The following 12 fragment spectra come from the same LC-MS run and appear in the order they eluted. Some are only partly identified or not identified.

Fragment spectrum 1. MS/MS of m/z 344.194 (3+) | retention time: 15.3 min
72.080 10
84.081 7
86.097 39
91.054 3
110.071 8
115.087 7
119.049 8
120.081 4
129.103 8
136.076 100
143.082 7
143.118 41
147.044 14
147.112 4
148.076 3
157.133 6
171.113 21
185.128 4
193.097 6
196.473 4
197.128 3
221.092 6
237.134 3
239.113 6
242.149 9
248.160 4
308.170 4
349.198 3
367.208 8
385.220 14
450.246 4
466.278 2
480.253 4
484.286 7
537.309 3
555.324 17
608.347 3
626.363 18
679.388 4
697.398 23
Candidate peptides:
- YGLAAAVHTK 0.99
From protein: Aldehyde dehydrogenase (SMACR_08869, A0A8S8ZEQ2)
Position in protein: 423-432
Peptide ends: one end was not made by the enzyme
Fragment ions:
72.080	Imm-V
84.081	Imm-K-NH3
86.097	Imm-L/I
110.071	Imm-H
115.087	int. AA-CO
129.103	y1-H2O
136.076	Imm-Y
143.082	int. AA
143.118	int. GL-CO
147.112	y1
157.133	int. LA-CO
171.113	int. GL
185.128	int. LA
193.097	a2
221.092	b2
237.134	int. VH
239.113	int. HT
242.149	int. GLA
248.160	y2
308.170	int. AVH
349.198	y7(2+)
367.208	y3-H2O
385.220	y3
466.278	y4-H2O
484.286	y4
537.309	y5-H2O
555.324	y5
608.347	y6-H2O
626.363	y6
679.388	y7-H2O
697.398	y7

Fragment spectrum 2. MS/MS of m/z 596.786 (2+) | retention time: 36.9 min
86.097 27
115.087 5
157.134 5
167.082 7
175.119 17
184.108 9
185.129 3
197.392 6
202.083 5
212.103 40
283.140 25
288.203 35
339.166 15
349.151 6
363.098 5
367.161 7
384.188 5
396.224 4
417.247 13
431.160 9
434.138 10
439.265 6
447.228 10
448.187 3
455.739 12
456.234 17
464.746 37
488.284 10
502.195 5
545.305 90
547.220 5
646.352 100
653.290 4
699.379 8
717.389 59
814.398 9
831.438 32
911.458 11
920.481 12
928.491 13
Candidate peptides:
- LC[Trioxidation]PNATGAELR 0.90
From protein: 26S proteasome regulatory subunit 7 homolog (SMACR_00604, A0A8S8ZNW1)
Position in protein: 382-392
Fragment ions:
86.097	Imm-L/I
175.119	y1
184.108	int. PN-CO
212.103	int. PN
283.140	int. PNA
288.203	y2
363.098	int. C[Trioxidation]PN
384.188	int. PNAT
417.247	y3
434.138	int. C[Trioxidation]PNA
455.739	y9-H2O(2+)
456.234	y9-NH3(2+)
464.746	y9(2+)
488.284	y4
545.305	y5
547.220	b5
646.352	y6
699.379	y7-H2O
717.389	y7
831.438	y8
911.458	y9-NH3
928.491	y9

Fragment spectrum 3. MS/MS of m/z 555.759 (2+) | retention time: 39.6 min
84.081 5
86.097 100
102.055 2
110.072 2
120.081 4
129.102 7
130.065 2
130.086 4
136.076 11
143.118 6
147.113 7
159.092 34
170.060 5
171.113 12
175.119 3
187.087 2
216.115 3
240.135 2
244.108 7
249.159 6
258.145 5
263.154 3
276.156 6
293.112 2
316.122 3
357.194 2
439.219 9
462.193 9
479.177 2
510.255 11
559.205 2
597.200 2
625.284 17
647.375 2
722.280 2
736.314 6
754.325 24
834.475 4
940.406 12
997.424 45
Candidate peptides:
- IGWEDAYEK 0.99
From protein: Beta-glucosidase cel3A (SMACR_04515, A0A8S8ZR20)
Position in protein: 52-60
Peptide ends: one end was not made by the enzyme
Fragment ions:
84.081	Imm-K-NH3
86.097	Imm-L/I
102.055	Imm-E
129.102	y1-H2O
130.086	y1-NH3
136.076	Imm-Y
143.118	a2
147.113	y1
159.092	Imm-W
171.113	b2
216.115	int. GW-CO
244.108	int. GW
258.145	y2-H2O
276.156	y2
293.112	int. YE
357.194	b3
439.219	y3
462.193	y7-NH3(2+)
479.177	int. EDAY
510.255	y4
625.284	y5
736.314	y6-H2O
754.325	y6
940.406	y7
997.424	y8

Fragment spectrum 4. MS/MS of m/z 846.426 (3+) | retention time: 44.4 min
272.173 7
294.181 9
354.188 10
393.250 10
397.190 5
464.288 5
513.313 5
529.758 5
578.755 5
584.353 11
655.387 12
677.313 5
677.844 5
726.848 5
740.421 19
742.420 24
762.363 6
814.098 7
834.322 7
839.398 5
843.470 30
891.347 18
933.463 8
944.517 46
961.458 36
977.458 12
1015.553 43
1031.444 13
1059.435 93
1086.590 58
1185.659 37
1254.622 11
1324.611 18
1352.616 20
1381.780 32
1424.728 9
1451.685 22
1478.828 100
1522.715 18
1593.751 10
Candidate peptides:
- RNTS[Phospho]ASHGPAPPVVAATTSAAAAVPR 0.35
- RNTSAS[Phospho]HGPAPPVVAATTSAAAAVPR 0.30
- RNT[Phospho]SASHGPAPPVVAATTSAAAAVPR 0.20
From protein: BTB domain-containing protein (SMACR_07310, A0A8S8ZHR1)
Position in protein: 1445-1470
Fragment ions (first sequence):
272.173	y2
294.181	int. PPV
354.188	b3-H2O
393.250	int. PPVV
397.190	b8-H3PO4(2+)
464.288	int. PPVVA
513.313	y5
529.758	b11-H3PO4(2+)
578.755	b11(2+)
584.353	y6
655.387	y7
742.420	y8
834.322	b7
839.398	b17-NH3(2+)
843.470	y9
891.347	b8
944.517	y10
961.458	b10-H3PO4
977.458	b20(2+)
1015.553	y11
1031.444	a10
1059.435	b10
1086.590	y12
1185.659	y13
1254.622	b13-H3PO4
1324.611	a13
1352.616	b13
1381.780	y15
1424.728	b15-H3PO4
1451.685	b14
1478.828	y16
1522.715	b15
1593.751	b16

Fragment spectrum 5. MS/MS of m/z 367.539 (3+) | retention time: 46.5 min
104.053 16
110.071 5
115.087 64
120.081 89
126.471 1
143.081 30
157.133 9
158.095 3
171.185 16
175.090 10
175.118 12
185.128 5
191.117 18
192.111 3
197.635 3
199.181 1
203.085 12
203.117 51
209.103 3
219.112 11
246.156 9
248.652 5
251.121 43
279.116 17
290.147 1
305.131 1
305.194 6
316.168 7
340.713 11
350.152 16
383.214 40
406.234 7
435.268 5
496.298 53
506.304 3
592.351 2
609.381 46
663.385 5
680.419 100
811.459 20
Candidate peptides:
- AAFMALLHAR 0.99
From protein: Vacuolar aminopeptidase 1 (SMACR_04402, A0A8S8ZKZ4)
Position in protein: 321-330
Peptide ends: one end was not made by the enzyme
Fragment ions:
104.053	Imm-M
110.071	Imm-H
115.087	a2
120.081	Imm-F
143.081	b2
157.133	int. AL-CO
175.090	int. MA-CO
175.118	y1
185.128	int. AL
191.117	int. AF-CO
192.111	y3(2+)
203.085	int. MA
209.103	int. HA
219.112	int. AF
246.156	y2
248.652	y4(2+)
251.121	int. FM-CO
279.116	int. FM
290.147	b3
305.194	y5(2+)
316.168	int. MAL
340.713	y6(2+)
350.152	int. AFM
383.214	y3
406.234	y7(2+)
435.268	int. ALLH
496.298	y4
592.351	y5-NH3
609.381	y5
680.419	y6
811.459	y7

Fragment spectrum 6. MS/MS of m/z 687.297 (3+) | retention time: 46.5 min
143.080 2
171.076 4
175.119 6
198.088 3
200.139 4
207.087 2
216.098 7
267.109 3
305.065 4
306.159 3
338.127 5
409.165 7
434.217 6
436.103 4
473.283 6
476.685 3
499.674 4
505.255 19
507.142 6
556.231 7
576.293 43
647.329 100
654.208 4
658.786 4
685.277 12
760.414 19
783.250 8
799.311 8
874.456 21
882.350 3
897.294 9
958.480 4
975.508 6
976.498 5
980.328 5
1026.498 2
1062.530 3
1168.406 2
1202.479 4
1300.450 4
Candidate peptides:
- S[Phospho]HMAFENTSTNIAAAQMR 0.95
From protein: UTP--glucose-1-phosphate uridylyltransferase (SMACR_04810, A0A8S8ZWD4)
Position in protein: 33-50
Fragment ions:
143.080	int. AA
175.119	y1
198.088	int. NT-H2O
207.087	b2-H3PO4
216.098	int. NT
305.065	b2
306.159	y2
338.127	b3-H3PO4
409.165	b4-H3PO4
434.217	y3
436.103	b3
499.674	b8(2+)
505.255	y4
507.142	b4
556.231	b5-H3PO4
576.293	y5
647.329	y6
654.208	b5
685.277	b6-H3PO4
760.414	y7
783.250	b6
799.311	b7-H3PO4
874.456	y8
897.294	b7
958.480	y9-NH3
975.508	y9
980.328	b8-H2O
1062.530	y10
1168.406	b10-H2O
1202.479	b11-H3PO4
1300.450	b11

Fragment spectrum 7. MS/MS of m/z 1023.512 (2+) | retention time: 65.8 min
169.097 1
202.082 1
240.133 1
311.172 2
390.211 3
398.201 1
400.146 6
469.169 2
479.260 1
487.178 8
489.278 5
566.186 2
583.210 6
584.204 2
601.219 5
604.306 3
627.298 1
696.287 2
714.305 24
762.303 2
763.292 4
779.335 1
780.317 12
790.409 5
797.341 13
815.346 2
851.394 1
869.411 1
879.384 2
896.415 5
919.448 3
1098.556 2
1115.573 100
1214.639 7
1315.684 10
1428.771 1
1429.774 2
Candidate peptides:
- QSSNSNLTVPVESVDVNTR 0.99
From protein: DUF7707 domain-containing protein (SMACR_04937, A0A8S8ZJC3)
Position in protein: 20-38
Peptide ends: one end was not made by the enzyme
Fragment ions:
202.082	int. SN
390.211	y3
400.146	b4-NH3
487.178	b5-NH3
489.278	y4
601.219	b6-NH3
604.306	y5
627.298	int. PVESVD
714.305	b7-NH3
790.409	y7
815.346	b8-NH3
919.448	y8
1115.573	y10
1214.639	y11
1315.684	y12
1428.771	y13
1429.774	y13 13C

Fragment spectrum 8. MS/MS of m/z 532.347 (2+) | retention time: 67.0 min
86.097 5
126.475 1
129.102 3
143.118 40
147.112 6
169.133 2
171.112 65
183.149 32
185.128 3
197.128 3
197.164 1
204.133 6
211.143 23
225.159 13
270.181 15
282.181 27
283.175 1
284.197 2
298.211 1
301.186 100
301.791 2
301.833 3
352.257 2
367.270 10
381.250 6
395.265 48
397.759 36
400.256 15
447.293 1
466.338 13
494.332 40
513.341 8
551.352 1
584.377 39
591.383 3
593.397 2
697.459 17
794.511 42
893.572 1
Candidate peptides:
- GIVPLALVPGK 0.99
From protein: ATP citrate synthase (acl2, A0A8S8ZNP2)
Position in protein: 466-476
Peptide ends: one end was not made by the enzyme
Fragment ions:
86.097	Imm-L/I
129.102	y1-H2O
143.118	a2
147.112	y1
169.133	int. VP-CO
171.112	b2
183.149	int. PL-CO
185.128	int. LA
197.128	int. VP
204.133	y2
211.143	int. PL
270.181	b3
282.181	int. PLA
283.175	y3-H2O
284.197	int. ALV
298.211	int. LAL
301.186	y3
381.250	int. VPLA
395.265	int. PLAL
397.759	y8(2+)
400.256	y4
447.293	y9(2+)
494.332	int. PLALV
513.341	y5
551.352	b6
584.377	y6
591.383	int. PLALVP
697.459	y7
794.511	y8
893.572	y9

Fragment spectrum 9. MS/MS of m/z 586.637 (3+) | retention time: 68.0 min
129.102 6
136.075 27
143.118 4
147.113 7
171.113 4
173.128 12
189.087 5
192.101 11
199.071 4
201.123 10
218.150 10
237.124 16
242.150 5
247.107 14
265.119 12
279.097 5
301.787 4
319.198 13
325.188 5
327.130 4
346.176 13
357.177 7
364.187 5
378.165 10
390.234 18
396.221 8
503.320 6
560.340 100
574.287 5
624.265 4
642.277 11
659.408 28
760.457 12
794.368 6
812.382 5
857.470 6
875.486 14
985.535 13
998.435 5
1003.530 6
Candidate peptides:
- YTVYDLGADTVGIATAK 0.99
From protein: Peptidase A1 domain-containing protein (SMACR_03712, A0A8S8ZYK3)
Position in protein: 379-395
Peptide ends: one end was not made by the enzyme
Fragment ions:
129.102	y1-H2O
136.075	Imm-Y
143.118	int. LG-CO
147.113	y1
171.113	int. LG
201.123	y2-NH3
218.150	y2
237.124	a2
242.150	int. LGA
247.107	b2-H2O
265.119	b2
279.097	int. YD
319.198	y3
346.176	b3-H2O
357.177	int. DLGA
364.187	b3
378.165	int. VYD
390.234	y4
503.320	y5
560.340	y6
624.265	b5-H2O
642.277	b5
659.408	y7
760.457	y8
794.368	b7-H2O
812.382	b7
857.470	y9-H2O
875.486	y9
985.535	y11-H2O

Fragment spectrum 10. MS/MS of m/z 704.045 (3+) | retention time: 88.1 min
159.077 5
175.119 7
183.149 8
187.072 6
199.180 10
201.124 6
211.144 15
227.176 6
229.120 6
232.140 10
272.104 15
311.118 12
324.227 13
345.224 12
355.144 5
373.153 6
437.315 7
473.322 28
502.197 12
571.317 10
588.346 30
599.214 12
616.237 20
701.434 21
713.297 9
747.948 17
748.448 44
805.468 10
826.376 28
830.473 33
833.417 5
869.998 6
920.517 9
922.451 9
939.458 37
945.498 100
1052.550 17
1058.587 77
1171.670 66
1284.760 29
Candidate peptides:
- C[Pyro-carbamidomethyl]KTENPLILIDEIDKIGR 0.75
Fragment ions:
175.119	y1
183.149	int. PL-CO
199.180	int. LI-CO
201.124	int. ID-CO
211.144	int. PL
227.176	int. LI
229.120	int. ID
232.140	y2
272.104	b2
324.227	int. PLI
345.224	y3
355.144	b3-H2O
373.153	b3
437.315	int. PLIL
473.322	y4
502.197	b4
571.317	y5-NH3
588.346	y5
599.214	b5-NH3
616.237	b5
701.434	y6
713.297	b6
747.948	y13(2+)
826.376	b7
830.473	y7
939.458	b8
945.498	y8
1052.550	b9
1058.587	y9
1171.670	y10
1284.760	y11

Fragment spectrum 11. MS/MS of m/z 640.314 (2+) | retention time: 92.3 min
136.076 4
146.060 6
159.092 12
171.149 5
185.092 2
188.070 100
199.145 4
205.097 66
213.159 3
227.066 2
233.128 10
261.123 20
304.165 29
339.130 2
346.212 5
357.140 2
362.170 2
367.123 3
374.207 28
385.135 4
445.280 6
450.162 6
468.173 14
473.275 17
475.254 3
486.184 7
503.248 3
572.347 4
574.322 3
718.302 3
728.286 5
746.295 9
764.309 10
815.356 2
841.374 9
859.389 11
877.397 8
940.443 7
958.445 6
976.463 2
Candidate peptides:
- EDGTTPYIVVW 0.90
From protein: Translationally-controlled tumor protein homolog (SMACR_08885, A0A8S9A393)
Position in protein: 152-162
Peptide ends: one end was not made by the enzyme
Fragment ions:
136.076	Imm-Y
159.092	Imm-W
205.097	y1
227.066	b2-H2O
304.165	y2
362.170	int. TPY
374.207	int. PYI
385.135	b4-H2O
473.275	int. PYIV
475.254	int. TPYI
486.184	b5-H2O
572.347	int. PYIVV
746.295	b7-H2O
764.309	b7
859.389	b8-H2O
877.397	b8
958.445	b9-H2O
976.463	b9

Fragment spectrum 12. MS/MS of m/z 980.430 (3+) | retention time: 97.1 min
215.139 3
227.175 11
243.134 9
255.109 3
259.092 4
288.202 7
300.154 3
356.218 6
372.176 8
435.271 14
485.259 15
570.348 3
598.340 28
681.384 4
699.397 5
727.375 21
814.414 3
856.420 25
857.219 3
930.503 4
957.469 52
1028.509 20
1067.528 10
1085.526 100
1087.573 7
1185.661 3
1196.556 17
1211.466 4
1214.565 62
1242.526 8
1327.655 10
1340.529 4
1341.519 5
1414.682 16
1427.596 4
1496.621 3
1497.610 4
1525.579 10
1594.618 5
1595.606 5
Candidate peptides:
- ILEELTDS[Phospho]DDENASLEGATEEYFLR 0.95
From protein: Adenosine deaminase domain-containing protein (SMACR_07113, A0A8S8ZWW9)
Position in protein: 130-154
Fragment ions:
215.139	int. LT
227.175	b2
243.134	int. LE
259.092	int. EE
288.202	y2
300.154	int. LEG
356.218	b3
372.176	int. LEE
435.271	y3
485.259	b4
570.348	a5
598.340	b5
681.384	b6-H2O
699.397	b6
727.375	y5
814.414	b7
856.420	y6
957.469	y7
1028.509	y8
1067.528	y9-H2O
1085.526	y9
1196.556	y10-H2O
1211.466	b10
1214.565	y10
1242.526	b11-H3PO4
1327.655	y11
1340.529	b11
1414.682	y12
1427.596	b13-H3PO4
1525.579	b13
1594.618	b14-H2O
1595.606	b14-NH3

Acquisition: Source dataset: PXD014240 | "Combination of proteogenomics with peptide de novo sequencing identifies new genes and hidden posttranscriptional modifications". Material from Sordaria macrospora was analysed. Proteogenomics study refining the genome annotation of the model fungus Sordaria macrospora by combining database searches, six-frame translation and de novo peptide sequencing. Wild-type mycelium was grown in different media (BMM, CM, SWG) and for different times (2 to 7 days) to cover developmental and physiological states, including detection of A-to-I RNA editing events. Recorded for this sample: strain: R19027 (wild type); genotype: wild type; genome: PRJNA391581; material: mycelium; time: 7 days; medium: BMM liquid medium; method: trypsin digestion, pH 8. Proteolytic enzyme: trypsin.